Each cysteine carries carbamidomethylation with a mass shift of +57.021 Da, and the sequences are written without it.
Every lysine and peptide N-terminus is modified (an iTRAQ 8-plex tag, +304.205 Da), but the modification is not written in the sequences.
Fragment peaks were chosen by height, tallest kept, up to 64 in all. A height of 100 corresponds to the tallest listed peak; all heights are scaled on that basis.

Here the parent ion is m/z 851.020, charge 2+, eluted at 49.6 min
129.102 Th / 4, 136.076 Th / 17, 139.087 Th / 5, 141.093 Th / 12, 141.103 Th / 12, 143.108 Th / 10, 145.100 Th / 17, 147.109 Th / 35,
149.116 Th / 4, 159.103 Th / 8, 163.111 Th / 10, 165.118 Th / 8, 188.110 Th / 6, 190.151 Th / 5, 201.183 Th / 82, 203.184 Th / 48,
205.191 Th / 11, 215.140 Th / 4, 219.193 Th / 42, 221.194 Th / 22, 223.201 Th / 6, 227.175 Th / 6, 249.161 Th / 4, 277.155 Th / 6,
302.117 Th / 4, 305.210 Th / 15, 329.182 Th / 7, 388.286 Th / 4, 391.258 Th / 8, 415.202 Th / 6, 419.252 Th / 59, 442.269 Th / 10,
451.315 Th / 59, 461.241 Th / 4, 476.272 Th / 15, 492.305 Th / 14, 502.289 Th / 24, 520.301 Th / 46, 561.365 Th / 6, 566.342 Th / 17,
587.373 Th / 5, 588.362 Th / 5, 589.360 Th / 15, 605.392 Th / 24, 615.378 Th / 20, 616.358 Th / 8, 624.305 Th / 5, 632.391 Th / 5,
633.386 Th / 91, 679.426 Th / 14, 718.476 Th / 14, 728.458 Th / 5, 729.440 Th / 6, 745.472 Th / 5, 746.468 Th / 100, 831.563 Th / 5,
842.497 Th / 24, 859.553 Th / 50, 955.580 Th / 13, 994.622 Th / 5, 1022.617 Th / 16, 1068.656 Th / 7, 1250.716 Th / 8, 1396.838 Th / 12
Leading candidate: NTLIIYLDK
Estimated confidence: near certain, 99%
Theoretical neutral mass: 1700.0334 Da
Share of listed intensity explained: 60%
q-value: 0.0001
Residues whose order the peaks leave open: none
Peak annotations: y1+ 451.315, y2+ 566.342, y3+ 679.426, y4+ 842.497, y5+ 955.580, y6+ 1068.656, b1+ 419.252, b2+ 520.301, b3+ 633.386, b4+ 746.468, b5+ 859.553, b6+ 1022.617, b8+ 1250.716, b2-H2O+ 502.289, b3-H2O+ 615.378, b3-NH3+ 616.358, b4-H2O+ 728.458, b4-NH3+ 729.440, a1+ 391.258, a2+ 492.305, a3+ 605.392, a4+ 718.476, a6+ 994.622, internal-TL 215.140, internal-LI 227.175, internal-IY-CO 249.161, internal-IY 277.155, imm(Y) 136.076, cleaved tag 305.210

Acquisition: The sample under study is from Capra hircus. The peptides come from proteins digested with trypsin. The instrument used was Q Exactive HF.